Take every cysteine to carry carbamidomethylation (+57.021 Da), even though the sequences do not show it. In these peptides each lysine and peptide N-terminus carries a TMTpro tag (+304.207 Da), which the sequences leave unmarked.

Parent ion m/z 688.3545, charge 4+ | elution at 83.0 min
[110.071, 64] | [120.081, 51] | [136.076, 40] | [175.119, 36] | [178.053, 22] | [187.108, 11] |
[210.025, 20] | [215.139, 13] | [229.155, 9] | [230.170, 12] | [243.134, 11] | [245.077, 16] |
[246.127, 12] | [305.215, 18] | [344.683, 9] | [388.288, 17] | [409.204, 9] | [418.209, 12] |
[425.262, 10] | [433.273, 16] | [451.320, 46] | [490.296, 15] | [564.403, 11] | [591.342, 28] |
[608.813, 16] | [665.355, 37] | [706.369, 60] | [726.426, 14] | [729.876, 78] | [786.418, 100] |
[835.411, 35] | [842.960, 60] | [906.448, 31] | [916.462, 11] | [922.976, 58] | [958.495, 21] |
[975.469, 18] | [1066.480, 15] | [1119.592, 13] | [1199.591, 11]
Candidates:
1. GAGTDEACLIEIFASRSNEHIR - secure
Molecular formula: C110[13C]7H189N33[15N]2O39S; Mass error: +4.0 ppm; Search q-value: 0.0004; Residues the ladder does not order: G1-A2, F13-E19, H20-I21
Peaks accounted for: 110.071 imm H | 120.081 imm F | 175.119 y1 | 215.139 internal-IE-CO | 243.134 internal-IE | 245.077 internal-DE | 305.215 tag ion | 425.262 y3 | 433.273 b2 | 490.296 b3 | 591.342 b4 | 608.813 y10(2+) | 665.355 y11(2+) | 706.369 b5 | 729.876 y12(2+) | 786.418 y13(2+) | 835.411 b6 | 842.960 y14(2+) | 906.448 b7 | 922.976 y15(2+) | 958.495 y16(2+) | 1066.480 b8 | 1199.591 y10-NH3

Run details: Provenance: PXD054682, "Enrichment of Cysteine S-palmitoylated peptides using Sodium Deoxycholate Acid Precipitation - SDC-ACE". The study covers Acyrthosiphon pisum and Mus musculus. Peptides were generated by digestion with trypsin. Fragmentation = HCD.